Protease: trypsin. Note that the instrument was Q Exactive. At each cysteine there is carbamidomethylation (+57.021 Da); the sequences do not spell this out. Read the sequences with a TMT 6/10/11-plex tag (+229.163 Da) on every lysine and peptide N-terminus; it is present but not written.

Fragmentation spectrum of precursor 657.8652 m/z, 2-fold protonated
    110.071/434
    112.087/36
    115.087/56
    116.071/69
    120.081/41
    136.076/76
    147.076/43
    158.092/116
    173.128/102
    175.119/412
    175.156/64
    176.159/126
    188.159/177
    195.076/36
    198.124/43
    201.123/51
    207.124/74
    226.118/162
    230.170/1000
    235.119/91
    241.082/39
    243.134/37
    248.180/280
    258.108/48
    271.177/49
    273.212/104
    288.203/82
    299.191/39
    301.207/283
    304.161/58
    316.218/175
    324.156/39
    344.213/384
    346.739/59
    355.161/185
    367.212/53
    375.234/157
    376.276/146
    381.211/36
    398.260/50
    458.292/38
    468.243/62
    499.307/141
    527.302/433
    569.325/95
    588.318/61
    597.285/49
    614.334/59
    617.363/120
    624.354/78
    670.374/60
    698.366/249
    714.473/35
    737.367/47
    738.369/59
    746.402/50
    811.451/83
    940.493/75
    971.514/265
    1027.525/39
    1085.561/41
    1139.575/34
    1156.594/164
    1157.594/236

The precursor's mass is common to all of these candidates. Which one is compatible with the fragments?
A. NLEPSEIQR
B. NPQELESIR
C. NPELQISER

NPQELESIR, listed as B. Totals of matched b and y ions: 3 for A, 12 for B and 5 for C.

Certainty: 99%
Fragment matches:
y1	175.119
y2	288.203
y3	375.234
y5	617.363
y6	746.402
y8	971.514
b1	344.213
b3	569.325
b4	698.366
b5	811.451
b6	940.493
b7	1027.525
y1-NH3	158.092
y2-NH3	271.177
a1	316.218
a4	670.374
int. PQE	355.161
int. PQEL	468.243
int. PQELE	597.285
Imm-R-NH3	112.087
whole tag	230.170